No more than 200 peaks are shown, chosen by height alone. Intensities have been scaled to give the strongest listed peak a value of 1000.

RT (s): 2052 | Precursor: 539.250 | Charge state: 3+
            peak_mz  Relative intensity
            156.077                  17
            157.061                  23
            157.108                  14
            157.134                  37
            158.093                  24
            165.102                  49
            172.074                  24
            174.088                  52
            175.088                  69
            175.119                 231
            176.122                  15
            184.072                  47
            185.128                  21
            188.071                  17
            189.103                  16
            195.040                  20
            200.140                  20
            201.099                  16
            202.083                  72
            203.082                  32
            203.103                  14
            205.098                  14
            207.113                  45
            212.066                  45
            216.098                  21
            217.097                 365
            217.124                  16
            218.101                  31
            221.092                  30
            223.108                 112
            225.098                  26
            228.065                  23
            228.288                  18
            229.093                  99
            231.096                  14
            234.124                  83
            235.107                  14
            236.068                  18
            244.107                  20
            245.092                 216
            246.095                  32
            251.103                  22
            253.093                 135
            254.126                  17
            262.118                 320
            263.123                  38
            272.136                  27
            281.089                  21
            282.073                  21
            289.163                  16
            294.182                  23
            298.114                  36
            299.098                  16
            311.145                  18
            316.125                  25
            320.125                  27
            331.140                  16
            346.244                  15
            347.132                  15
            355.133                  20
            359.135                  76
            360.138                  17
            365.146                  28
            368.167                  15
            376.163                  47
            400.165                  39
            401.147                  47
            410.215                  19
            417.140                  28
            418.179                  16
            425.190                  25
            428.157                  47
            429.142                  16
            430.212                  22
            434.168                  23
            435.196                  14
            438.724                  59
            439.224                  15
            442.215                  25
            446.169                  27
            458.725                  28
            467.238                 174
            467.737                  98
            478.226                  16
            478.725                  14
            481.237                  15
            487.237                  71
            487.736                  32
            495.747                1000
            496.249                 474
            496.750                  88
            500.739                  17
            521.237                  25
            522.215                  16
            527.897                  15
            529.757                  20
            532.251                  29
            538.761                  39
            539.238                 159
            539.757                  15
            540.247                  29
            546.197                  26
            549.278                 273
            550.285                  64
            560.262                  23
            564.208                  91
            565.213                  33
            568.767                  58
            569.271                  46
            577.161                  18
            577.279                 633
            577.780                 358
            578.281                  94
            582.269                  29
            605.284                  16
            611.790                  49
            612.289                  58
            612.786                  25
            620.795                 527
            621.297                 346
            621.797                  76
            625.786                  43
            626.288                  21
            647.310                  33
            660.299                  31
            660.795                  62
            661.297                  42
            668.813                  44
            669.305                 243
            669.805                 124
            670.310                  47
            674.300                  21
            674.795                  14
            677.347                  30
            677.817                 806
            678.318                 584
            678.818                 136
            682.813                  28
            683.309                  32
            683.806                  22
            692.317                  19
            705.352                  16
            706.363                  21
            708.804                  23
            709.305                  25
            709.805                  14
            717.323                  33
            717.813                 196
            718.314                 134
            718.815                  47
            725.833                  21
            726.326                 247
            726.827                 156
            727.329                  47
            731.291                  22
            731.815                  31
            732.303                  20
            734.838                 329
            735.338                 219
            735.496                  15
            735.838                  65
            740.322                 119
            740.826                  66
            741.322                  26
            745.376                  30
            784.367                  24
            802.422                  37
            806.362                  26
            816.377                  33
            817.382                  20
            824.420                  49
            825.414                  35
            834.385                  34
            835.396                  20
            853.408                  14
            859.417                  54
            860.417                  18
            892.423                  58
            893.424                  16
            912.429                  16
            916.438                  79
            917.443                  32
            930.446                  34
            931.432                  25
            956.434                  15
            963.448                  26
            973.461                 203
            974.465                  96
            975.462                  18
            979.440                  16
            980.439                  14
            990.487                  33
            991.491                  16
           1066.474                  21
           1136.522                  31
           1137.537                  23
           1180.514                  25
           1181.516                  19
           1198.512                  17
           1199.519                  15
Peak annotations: 175.119 [y1], 289.163 [y2], 549.278 [y4], 410.215 [y7++], 438.724 [y8++], 467.238 [y9++], 990.487 [y10], 495.747 [y10++], 577.279 [y11++], 620.795 [y12++], 677.817 [y13++], 734.838 [y14++], 262.118 [b2], 376.163 [b3], 157.108 [y1-H2O], 158.093 [y1-NH3], 272.136 [y2-NH3], 435.196 [y3-NH3], 532.251 [y4-NH3], 745.376 [y6-NH3], 859.417 [y8-NH3], 430.212 [y8-NH3++], 916.438 [y9-NH3], 458.725 [y9-NH3++], 973.461 [y10-NH3], 487.237 [y10-NH3++], 1136.522 [y11-NH3], 568.767 [y11-NH3++], 611.790 [y12-H2O++], 668.813 [y13-H2O++], 669.305 [y13-NH3++], 725.833 [y14-H2O++], 726.326 [y14-NH3++], 244.107 [b2-H2O], 245.092 [b2-NH3], 359.135 [b3-NH3], 446.169 [b4-NH3], 234.124 [a2], 174.088 [NS-CO internal], 184.072 [NS-H2O internal], 201.099 [NN-CO internal], 202.083 [NS internal], 221.092 [YG internal], 223.108 [SY-CO internal], 229.093 [NN internal], 251.103 [SY internal], 298.114 [NNS-H2O internal], 316.125 [NNS internal], 365.146 [NSY internal], 176.122 [y1 iso1], 246.095 [b2-NH3 iso1], 263.123 [b2 iso1], 360.138 [b3-NH3 iso1], 439.224 [y8++ iso1], 467.737 [y9++ iso1], 487.736 [y10-NH3++ iso1], 496.249 [y10++ iso1], 496.750 [y10++ iso2], 550.285 [y4 iso1], 569.271 [y11-NH3++ iso1], 577.780 [y11++ iso1], 578.281 [y11++ iso2], 612.289 [y12-H2O++ iso1], 612.786 [y12-H2O++ iso2], 621.297 [y12++ iso1], 621.797 [y12++ iso2], 669.805 [y13-NH3++ iso1], 670.310 [y13-NH3++ iso2], 678.318 [y13++ iso1], 678.818 [y13++ iso2], 726.827 [y14-NH3++ iso1], 727.329 [y14-NH3++ iso2], 735.338 [y14++ iso1], 735.838 [y14++ iso2], 860.417 [y8-NH3 iso1], 917.443 [y9-NH3 iso1], 974.465 [y10-NH3 iso1], 975.462 [y10-NH3 iso2], 991.491 [y10 iso1]
Matches: {"FNNSYGGGGGRPYNR": "confident"}
Modifications: none | Molecular formula: C69H98N24O22 | Theoretical neutral mass: 1614.7288 Da | Backbone bonds with an ion: 11 of 14 | Taxon: Bombyx mori | Order taken from the database: G9-R11, P12-Y13

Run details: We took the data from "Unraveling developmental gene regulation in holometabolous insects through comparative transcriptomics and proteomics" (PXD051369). The sample derives from Bombyx mori. Conditions of this sample: material: whole animal; time: egg, freshly laid (white); stage: egg. Enzyme: trypsin. The peptide ions were fragmented by HCD; the mass spectrometer was Orbitrap Exploris 480.